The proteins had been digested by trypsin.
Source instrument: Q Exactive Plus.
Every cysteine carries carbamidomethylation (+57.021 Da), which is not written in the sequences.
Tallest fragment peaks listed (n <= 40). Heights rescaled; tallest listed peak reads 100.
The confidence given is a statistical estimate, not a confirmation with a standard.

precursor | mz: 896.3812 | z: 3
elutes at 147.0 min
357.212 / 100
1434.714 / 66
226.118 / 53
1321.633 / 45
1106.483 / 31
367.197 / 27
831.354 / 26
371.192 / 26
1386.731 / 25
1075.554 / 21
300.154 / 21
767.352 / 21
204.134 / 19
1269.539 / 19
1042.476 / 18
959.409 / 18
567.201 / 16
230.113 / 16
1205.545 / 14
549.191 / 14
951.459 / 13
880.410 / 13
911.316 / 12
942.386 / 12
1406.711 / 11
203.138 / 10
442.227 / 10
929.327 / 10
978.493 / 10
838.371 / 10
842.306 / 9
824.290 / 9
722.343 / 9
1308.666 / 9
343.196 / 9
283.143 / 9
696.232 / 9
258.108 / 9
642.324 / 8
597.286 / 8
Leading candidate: [Gln->pyro-Glu]-QADGPDM[Oxidation]QSLFTQYFQSM[Oxidation]TEYGK 90%
Modifications: cyclisation to pyroglutamate on the N-terminus, oxidation on M7 and oxidation on M18
Calculated monoisotopic mass: 2686.1203 Da
Error: +0.5 ppm
Explained intensity: 37%
Cleavages seen: 10 of 22
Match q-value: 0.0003
Order not fixed by the main ion series: Q1-D6, M7-Q8, L10-Q13, S17-M18, T19-E20, G22-K23
Annotated peaks:
204.134,y2
367.197,y3
549.191,b6-H2O
567.201,b6
597.286,y5
696.232,b7-H2O
767.352,y7-CH4SO
824.290,b8-H2O
831.354,y7
842.306,b8
911.316,b9-H2O
929.327,b9
942.386,y8-NH3
959.409,y8
1042.476,y9-CH4SO
1106.483,y9
1205.545,y10-CH4SO
1269.539,y10
Likely interfering peptide: LHEYVVSCSQVPTLPDISFNLGGR (3+, m/z 896.79): b5 642.324, y9 978.493, y10 1075.554, y13 1386.731